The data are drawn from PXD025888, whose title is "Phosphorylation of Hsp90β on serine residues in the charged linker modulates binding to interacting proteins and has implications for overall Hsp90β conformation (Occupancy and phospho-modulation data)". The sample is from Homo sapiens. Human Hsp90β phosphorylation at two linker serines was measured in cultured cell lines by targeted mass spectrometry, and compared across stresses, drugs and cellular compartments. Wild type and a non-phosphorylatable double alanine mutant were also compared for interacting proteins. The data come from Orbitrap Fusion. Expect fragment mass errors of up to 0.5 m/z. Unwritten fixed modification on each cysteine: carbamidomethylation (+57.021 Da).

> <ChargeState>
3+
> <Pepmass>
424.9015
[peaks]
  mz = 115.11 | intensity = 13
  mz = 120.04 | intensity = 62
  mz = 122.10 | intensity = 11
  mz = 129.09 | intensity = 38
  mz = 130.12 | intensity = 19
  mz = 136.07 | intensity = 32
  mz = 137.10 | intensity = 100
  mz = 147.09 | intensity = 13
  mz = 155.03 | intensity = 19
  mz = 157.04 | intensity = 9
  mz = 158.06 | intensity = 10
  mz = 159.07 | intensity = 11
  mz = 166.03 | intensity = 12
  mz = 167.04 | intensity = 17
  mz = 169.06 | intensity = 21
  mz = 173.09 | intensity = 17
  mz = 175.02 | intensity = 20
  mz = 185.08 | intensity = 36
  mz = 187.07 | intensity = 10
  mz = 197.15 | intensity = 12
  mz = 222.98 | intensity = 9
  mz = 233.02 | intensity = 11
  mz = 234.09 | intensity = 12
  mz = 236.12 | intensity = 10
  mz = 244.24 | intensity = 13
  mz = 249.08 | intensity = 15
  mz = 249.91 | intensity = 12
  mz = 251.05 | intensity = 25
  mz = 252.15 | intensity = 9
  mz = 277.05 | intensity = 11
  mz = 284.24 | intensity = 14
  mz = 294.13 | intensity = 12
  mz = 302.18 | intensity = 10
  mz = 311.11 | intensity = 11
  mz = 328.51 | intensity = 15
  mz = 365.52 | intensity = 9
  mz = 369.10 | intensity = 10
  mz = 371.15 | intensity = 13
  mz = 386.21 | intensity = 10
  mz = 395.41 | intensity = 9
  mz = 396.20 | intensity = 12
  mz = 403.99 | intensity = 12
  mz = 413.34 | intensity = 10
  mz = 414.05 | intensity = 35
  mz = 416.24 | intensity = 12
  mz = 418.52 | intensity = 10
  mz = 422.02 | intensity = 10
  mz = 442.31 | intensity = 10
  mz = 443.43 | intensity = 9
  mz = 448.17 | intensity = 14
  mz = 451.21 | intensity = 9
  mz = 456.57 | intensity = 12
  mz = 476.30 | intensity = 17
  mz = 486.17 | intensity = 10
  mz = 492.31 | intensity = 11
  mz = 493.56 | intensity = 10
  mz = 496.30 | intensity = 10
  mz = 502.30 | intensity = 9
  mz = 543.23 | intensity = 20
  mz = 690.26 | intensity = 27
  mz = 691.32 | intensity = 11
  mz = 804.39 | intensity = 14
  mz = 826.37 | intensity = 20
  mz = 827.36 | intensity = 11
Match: K(+8)NPVK(+8)FEGGDR(+10)
Assignment confidence: high
Lower-ranked matches: none in contention
Modifications: a heavy SILAC label on K1, a heavy SILAC label on K5 and a heavy SILAC label on R11 | Calculated monoisotopic mass: 1271.6833 Da | Share of listed intensity explained: 26% | Bonds covered: 5 of 10 | Protein: Protein disulfide-isomerase A4 (PDIA4, P13667) | Organism: Homo sapiens | Measured neutral mass: 1271.683 Da
Fragment assignments:
| m/z | ion |
|---|---|
| 120.04 | Imm-F |
| 167.04 | y_1-H2O |
| 185.08 | y_1 |
| 234.09 | b_2-NH3 |
| 251.05 | b_2 |
| 414.05 | y_4 or y_7 2+ |
| 543.23 | y_5 |
| 690.26 | y_6 |
| 691.32 | y_6 iso1 |
| 826.37 | y_7 |
| 827.36 | y_7 iso1 |